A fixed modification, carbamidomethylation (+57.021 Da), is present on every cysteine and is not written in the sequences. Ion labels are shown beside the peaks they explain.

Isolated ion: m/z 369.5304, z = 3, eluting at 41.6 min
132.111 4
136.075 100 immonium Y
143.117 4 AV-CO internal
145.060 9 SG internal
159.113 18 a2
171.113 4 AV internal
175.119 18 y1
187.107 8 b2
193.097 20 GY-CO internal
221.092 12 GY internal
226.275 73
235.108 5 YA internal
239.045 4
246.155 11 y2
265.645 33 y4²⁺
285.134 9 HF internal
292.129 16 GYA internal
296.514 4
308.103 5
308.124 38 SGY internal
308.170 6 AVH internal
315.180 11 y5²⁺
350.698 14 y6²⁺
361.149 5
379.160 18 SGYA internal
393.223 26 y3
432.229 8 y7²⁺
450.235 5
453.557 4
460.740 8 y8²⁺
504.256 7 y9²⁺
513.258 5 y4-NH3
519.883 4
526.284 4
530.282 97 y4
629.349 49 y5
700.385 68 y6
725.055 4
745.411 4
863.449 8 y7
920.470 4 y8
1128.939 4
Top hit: VSGYAVHFAR
Probability correct: 0.99
Molecular formula: C51H75N15O13 | Calculated monoisotopic mass: 1105.5669 Da | Precursor mass error: +2.2 ppm | Matched intensity: 84% | Cleavages seen: 9 of 9

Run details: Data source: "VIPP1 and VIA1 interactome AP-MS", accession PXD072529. Organisms in this study: Synechocystis sp. PCC 6803 and Chlamydomonas reinhardtii. Experimental condition: extract: co-immunoprecipitation eluate, in-gel trypsin digest. Digestion: trypsin. Frag. method: HCD.